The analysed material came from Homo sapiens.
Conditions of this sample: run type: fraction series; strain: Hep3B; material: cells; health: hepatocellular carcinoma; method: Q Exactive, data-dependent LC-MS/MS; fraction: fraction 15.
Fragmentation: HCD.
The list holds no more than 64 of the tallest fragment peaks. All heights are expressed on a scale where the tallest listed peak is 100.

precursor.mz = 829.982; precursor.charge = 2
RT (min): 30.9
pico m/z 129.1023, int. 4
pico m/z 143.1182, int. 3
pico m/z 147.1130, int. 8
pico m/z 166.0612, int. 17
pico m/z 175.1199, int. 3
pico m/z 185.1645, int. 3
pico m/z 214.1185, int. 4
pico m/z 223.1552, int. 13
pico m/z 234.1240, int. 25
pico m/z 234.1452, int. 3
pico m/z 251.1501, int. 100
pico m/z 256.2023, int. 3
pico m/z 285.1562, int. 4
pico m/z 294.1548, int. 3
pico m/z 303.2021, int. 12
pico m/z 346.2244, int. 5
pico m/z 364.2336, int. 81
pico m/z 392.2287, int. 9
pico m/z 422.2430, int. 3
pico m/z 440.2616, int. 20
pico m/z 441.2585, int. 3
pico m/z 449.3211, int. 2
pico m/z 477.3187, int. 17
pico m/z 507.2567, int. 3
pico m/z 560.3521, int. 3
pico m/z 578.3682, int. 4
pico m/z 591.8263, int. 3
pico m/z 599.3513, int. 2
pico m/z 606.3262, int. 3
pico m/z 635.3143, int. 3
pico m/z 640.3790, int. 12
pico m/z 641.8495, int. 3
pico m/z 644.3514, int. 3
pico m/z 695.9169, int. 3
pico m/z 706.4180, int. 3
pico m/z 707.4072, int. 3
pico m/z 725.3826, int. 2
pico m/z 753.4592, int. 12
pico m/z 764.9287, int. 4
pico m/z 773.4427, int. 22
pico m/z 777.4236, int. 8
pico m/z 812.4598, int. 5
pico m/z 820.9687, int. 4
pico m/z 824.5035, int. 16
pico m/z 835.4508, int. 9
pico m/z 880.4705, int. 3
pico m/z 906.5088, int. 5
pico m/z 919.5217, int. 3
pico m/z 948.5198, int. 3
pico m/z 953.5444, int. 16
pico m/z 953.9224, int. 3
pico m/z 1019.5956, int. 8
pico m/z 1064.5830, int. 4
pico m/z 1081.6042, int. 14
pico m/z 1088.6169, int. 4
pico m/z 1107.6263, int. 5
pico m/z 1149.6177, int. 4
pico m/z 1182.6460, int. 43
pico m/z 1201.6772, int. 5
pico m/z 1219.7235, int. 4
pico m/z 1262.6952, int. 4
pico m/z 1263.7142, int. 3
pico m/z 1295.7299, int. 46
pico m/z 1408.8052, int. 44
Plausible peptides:
#1 LHLLTQEALSIHGVK: 0.99
Chemical formula: C75H127N21O21
Calculated monoisotopic mass: 1657.9515 Da
Bond coverage: 13 of 14
Taxon: Homo sapiens
Observed mass: 1657.949 Da
Residues the ladder does not order: S10-I11
Labelled peaks:
147.1130  y1
303.2021  y3
440.2616  y4
640.3790  y6
753.4592  y7
824.5035  y8
953.5444  y9
1081.6042  y10
1182.6460  y11
591.8263  y11^2
1295.7299  y12
1408.8052  y13
773.4427  y14^2
251.1501  b2
364.2336  b3
477.3187  b4
578.3682  b5
706.4180  b6
906.5088  b8
1019.5956  b9
1219.7235  b11
707.4072  b13^2
129.1023  y1-H2O
1064.5830  y10-NH3
695.9169  y13-H2O^2
764.9287  y14-NH3^2
346.2244  b3-H2O
560.3521  b5-H2O
1088.6169  b10-H2O
1201.6772  b11-H2O
223.1552  a2
449.3211  a4
820.9687  precursor-H2O^2
294.1548  int. HGV